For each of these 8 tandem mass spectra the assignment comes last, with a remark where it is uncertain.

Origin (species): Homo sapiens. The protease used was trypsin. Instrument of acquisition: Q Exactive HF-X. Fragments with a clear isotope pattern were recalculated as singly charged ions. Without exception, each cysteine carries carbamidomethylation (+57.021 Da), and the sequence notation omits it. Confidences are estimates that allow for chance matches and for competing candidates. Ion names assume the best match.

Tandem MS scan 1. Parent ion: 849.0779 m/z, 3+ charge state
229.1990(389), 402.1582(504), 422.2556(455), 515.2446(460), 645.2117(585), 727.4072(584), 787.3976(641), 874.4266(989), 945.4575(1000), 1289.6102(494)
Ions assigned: y7 = 787.3976; y8 +S = 874.4266; y9 +A = 945.4575; y12 +CAL = 1289.6102; b4 = 402.1582; b5 +I = 515.2446; b7 +LV = 727.4072
Putative peptide: TDQGILVTNQDACALASSVSS[Phospho]PVK[Label:2H(4)]
Certainty: uncertain
Next best: TDQGILVTNQDACALASSVS[Phospho]SPVK[Label:2H(4)] (outside chance)

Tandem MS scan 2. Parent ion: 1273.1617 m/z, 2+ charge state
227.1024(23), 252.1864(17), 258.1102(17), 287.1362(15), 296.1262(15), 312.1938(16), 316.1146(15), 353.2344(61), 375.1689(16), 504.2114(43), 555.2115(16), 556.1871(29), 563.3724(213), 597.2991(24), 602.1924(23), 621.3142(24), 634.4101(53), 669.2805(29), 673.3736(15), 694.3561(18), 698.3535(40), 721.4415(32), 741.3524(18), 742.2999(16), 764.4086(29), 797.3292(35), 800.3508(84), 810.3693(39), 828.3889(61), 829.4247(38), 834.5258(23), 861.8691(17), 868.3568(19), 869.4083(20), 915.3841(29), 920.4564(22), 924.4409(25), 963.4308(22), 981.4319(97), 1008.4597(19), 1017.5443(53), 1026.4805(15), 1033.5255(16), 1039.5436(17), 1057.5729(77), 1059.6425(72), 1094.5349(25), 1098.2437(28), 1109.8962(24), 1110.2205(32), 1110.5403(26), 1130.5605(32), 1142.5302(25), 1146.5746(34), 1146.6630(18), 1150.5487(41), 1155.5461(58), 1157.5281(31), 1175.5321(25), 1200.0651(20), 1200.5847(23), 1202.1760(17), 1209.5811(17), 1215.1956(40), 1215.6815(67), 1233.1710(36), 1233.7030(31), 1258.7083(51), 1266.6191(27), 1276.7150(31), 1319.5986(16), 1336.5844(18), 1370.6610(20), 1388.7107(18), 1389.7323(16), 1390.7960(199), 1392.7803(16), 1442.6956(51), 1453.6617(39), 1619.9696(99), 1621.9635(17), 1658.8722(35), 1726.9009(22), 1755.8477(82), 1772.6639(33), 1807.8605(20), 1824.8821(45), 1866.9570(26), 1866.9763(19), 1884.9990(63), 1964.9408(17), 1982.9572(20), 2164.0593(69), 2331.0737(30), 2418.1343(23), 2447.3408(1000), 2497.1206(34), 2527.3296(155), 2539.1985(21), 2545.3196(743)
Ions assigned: y2 +TK[Label:2H(4)] = 252.1864; y3 +T = 353.2344; y5 +PI = 563.3724; y6 +A = 634.4101; y7 +S = 721.4415; y8 +L = 834.5258; y10 +PQ = 1059.6425; y11 +S = 1146.6630; y13 +PF = 1390.7960; y15 +PK[Label:2H(4)] = 1619.9696; b3 +TGQ = 287.1362; b12 = 1155.5461; b18 = 1824.8821; b20 +SA = 1982.9572; y12-17 = 1276.7150; b7-18 = 597.2991; b9-18 = 741.3524; b10-98 = 828.3889; b15-98 = 1388.7107; b18-98 = 1726.9009; b18-17 = 1807.8605; b20-18 = 1964.9408; precursor = 2545.3196; PIT internal = 312.1938
Putative peptide: TGQAGSLSGS[Phospho]PK[Label:2H(4)]PFSPQLSAPITTK[Label:2H(4)]
Certainty: uncertain
Next best: TGQAGSLS[Phospho]GSPK[Label:2H(4)]PFSPQLSAPITTK[Label:2H(4)] (outside chance); TGQAGS[Phospho]LSGSPK[Label:2H(4)]PFSPQLSAPITTK[Label:2H(4)] (outside chance); T[Phospho]GQAGSLSGSPK[Label:2H(4)]PFSPQLSAPITTK[Label:2H(4)] (outside chance)
From protein: MYND-type zinc finger-containing chromatin reader ZMYND8 (ZMYND8, Q9ULU4); Protein's organism: Homo sapiens

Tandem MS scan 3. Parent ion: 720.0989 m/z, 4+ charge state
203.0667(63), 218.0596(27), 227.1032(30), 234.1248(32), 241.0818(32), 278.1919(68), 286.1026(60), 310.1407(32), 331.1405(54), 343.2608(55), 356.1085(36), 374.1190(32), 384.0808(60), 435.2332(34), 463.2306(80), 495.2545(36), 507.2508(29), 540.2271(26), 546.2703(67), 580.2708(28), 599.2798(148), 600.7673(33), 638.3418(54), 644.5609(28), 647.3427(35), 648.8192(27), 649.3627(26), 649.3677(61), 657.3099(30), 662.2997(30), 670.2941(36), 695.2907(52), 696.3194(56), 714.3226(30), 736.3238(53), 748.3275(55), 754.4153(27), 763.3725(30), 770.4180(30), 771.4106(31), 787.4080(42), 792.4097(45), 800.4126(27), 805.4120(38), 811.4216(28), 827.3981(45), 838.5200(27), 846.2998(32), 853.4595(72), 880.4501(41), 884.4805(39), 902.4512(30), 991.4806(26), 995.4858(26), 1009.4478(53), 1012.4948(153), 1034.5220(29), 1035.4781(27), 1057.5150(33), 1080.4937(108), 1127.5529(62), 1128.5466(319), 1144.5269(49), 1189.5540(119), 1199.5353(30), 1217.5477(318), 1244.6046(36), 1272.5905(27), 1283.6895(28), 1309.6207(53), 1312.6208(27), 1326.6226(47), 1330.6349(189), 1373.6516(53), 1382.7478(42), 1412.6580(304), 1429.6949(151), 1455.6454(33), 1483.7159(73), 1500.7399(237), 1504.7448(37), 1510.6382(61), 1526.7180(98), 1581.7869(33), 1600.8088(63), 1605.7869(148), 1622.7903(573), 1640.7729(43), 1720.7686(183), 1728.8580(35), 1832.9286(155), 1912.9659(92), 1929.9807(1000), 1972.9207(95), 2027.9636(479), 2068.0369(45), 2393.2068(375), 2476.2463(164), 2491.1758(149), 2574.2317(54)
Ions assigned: y2 +PR[Label:13C(6)] = 278.1919; y7 = 838.5200; y12 = 1504.7448; y13 +T = 1605.7869; y21 = 2491.1758; b8 = 811.4216; b10^2+ +SD = 507.2508; b11 +M = 1144.5269; b12 +Q = 1272.5905; b13 +T = 1373.6516; y10-18 = 1244.6046; y11-98^2+ = 647.3427; y13-98^2+ = 754.4153; y20-98^2+ = 1128.5466; y21-98 = 2393.2068; b9-18 = 880.4501; b10-18 = 995.4858
Putative peptide: SVISHSVTSDMQTIEQES[Phospho]PIM[Oxidation]AK[Label:2H(4)]PR[Label:13C(6)]
Certainty: probable
Chemical formula: C110[13C]6H192[2H]4N33O45PS2; Error: -1.0 ppm; From protein: ADP-ribosylation factor GTPase-activating protein 3 (ARFGAP3, Q9NP61); Protein's organism: Homo sapiens

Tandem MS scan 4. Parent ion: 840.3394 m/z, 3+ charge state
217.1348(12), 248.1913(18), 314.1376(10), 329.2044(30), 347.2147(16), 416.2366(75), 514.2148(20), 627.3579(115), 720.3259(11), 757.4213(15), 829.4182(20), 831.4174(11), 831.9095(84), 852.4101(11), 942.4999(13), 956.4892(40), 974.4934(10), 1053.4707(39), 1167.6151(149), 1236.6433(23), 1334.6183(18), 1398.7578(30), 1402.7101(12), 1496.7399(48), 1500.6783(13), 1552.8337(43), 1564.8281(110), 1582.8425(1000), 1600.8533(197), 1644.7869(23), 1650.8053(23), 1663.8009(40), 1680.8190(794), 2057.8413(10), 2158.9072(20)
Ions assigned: nothing assigned
Putative peptide: not identified

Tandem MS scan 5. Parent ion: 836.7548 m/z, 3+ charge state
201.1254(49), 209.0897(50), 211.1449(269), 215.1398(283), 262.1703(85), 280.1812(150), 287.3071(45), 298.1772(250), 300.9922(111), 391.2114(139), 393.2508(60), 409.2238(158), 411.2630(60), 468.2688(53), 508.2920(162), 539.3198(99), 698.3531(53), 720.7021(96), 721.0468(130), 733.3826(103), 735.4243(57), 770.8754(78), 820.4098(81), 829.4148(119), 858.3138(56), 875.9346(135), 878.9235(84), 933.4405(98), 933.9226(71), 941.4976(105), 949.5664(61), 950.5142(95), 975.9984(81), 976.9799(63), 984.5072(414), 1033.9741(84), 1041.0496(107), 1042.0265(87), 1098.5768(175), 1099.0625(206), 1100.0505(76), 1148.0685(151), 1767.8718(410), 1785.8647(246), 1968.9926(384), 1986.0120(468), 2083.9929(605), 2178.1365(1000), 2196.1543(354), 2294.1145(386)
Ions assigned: y2 +EK[Label:2H(4)] = 280.1812; y3 +E = 409.2238; y4 +V = 508.2920; y6 +NI = 735.4243; y18 = 2083.9929; y20 +PL = 2294.1145; b2 +IT = 215.1398; y2-18 = 262.1703; y3-18 = 391.2114; y15-98^2+ = 829.4148; y16-18^2+ = 933.4405; y16-17^2+ = 933.9226; y18-98 = 1986.0120; y20-98 = 2196.1543; y20-98^2+ = 1098.5768; b16-17^2+ = 878.9235; LS internal = 201.1254; PL internal = 211.1449; PLS internal = 298.1772; PLSL internal = 411.2630; PLSLQ internal = 539.3198
Putative peptide: ITPLSLQTQGSS[Phospho]HETLNIVEEK[Label:2H(4)]
Certainty: outside chance
Next best: ITPLSLQTQGSSHET[Phospho]LNIVEEK[Label:2H(4)] (outside chance); ITPLSLQTQGS[Phospho]SHETLNIVEEK[Label:2H(4)] (outside chance); ITPLSLQT[Phospho]QGSSHETLNIVEEK[Label:2H(4)] (outside chance)
From protein: Band 4.1-like protein 2 (EPB41L2, O43491); Protein's organism: Homo sapiens

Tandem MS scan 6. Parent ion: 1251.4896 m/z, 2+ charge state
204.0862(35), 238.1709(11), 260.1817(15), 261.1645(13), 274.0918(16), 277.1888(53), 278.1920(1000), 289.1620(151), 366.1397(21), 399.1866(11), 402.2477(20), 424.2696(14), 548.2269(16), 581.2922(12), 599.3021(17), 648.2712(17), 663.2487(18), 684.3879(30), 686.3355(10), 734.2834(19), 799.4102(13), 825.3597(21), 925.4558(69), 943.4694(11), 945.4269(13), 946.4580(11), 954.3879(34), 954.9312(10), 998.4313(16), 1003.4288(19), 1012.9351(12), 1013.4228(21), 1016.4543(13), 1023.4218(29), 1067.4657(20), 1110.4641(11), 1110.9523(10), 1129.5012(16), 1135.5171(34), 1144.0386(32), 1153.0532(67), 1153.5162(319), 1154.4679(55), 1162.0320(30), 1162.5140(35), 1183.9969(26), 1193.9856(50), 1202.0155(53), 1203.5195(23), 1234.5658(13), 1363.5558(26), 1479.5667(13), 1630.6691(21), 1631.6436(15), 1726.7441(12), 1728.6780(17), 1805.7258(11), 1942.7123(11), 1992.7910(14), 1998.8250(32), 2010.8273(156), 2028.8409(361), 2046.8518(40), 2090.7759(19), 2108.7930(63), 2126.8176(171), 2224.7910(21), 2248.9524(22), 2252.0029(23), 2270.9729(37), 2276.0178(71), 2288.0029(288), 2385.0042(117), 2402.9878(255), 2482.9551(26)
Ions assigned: y2 +PR[Label:13C(6)] = 278.1920; y5 +R[Label:13C(6)]ED = 684.3879; y6 +D = 799.4102; y8 +GS[Phospho] = 1023.4218; b4 = 399.1866; b6 +SL = 599.3021; b7 +S = 686.3355; b14 = 1479.5667; b20 = 2224.7910; y2-18 = 260.1817; y2-17 = 261.1645; y8-98 = 925.4558; y14-98 = 1631.6436; y16-98 = 1805.7258; y20-98^2+ = 1110.4641; b6-18 = 581.2922; b11-18 = 1016.4543; b20-98 = 2126.8176
Putative peptide: SPVDSLSSSSSS[Phospho]YDGS[Phospho]DR[Label:13C(6)]EDPR[Label:13C(6)]
Certainty: outside chance
Next best: SPVDSLSSSSS[Phospho]SYDGS[Phospho]DR[Label:13C(6)]EDPR[Label:13C(6)] (outside chance); SPVDSLSSS[Phospho]SSSYDGS[Phospho]DR[Label:13C(6)]EDPR[Label:13C(6)] (outside chance); SPVDSLSSSSSSY[Phospho]DGS[Phospho]DR[Label:13C(6)]EDPR[Label:13C(6)] (outside chance)

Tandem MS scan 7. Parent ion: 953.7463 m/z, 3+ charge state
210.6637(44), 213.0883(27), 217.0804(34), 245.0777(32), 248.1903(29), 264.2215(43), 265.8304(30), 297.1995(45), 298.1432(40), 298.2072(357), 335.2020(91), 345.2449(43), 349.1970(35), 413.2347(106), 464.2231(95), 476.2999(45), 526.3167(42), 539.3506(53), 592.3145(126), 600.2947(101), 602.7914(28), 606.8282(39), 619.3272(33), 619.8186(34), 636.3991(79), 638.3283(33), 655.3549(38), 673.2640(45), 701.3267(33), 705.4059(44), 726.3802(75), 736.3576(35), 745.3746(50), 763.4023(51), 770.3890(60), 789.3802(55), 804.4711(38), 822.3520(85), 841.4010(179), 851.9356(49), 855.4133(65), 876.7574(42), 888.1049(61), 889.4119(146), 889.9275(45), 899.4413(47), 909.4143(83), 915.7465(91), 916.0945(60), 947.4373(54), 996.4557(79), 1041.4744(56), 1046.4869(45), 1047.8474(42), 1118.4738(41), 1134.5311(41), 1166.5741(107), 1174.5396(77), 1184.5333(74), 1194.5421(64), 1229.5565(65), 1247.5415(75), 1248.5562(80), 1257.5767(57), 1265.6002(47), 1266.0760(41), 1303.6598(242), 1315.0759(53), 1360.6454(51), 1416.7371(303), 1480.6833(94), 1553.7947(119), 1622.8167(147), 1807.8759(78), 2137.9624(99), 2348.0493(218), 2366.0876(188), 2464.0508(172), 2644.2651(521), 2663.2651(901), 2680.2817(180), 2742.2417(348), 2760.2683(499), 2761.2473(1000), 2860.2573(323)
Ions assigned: y2 +FK[Label:2H(4)] = 298.2072; y3 +D = 413.2347; y4 +I = 526.3167; y5 +E = 655.3549; y6 +D = 770.3890; b5 = 592.3145; b6 +L = 705.4059; b7 +V = 804.4711; b11 = 1303.6598; b12 +I = 1416.7371; b13 +H = 1553.7947; y5-17 = 638.3283; y9-98 = 1041.4744; y11-98^2+ = 673.2640; b14-98 = 1622.8167; b17-98^2+ = 996.4557; b19-98^2+ = 1118.4738; b21-98 = 2464.0508
Putative peptide: R[Label:13C(6)]NTVDLVTTCHIHS[Phospho]S[Phospho]SDDEIDFK[Label:2H(4)]
Certainty: uncertain
Next best: R[Label:13C(6)]NTVDLVTTCHIHS[Phospho]SS[Phospho]DDEIDFK[Label:2H(4)] (uncertain); R[Label:13C(6)]NTVDLVTTCHIHSS[Phospho]S[Phospho]DDEIDFK[Label:2H(4)] (outside chance)
From protein: Serine/threonine-protein phosphatase 6 regulatory subunit 3 (PPP6R3, Q5H9R7); Protein's organism: Homo sapiens

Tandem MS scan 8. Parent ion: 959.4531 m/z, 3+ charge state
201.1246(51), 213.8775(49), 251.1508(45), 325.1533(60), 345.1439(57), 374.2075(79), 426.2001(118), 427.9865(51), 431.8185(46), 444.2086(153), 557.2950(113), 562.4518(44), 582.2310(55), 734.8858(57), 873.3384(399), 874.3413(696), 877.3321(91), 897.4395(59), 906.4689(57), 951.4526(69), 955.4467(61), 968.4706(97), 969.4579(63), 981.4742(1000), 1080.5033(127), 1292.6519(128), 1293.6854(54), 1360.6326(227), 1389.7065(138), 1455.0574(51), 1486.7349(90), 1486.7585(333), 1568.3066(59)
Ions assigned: y9 = 981.4742; y12 +PTI = 1292.6519; y13 +P = 1389.7065; y14 +P = 1486.7585; b9 = 897.4395; b10 +A = 968.4706; y14-18^2+ = 734.8858; b10-17 = 951.4526; b16-98 = 1486.7349
Putative peptide: AGSNEDPILAPSGT[Phospho]PPPTIPPDETFGGR[Label:13C(6)]
Certainty: uncertain
Next best: AGSNEDPILAPS[Phospho]GTPPPTIPPDETFGGR[Label:13C(6)] (outside chance)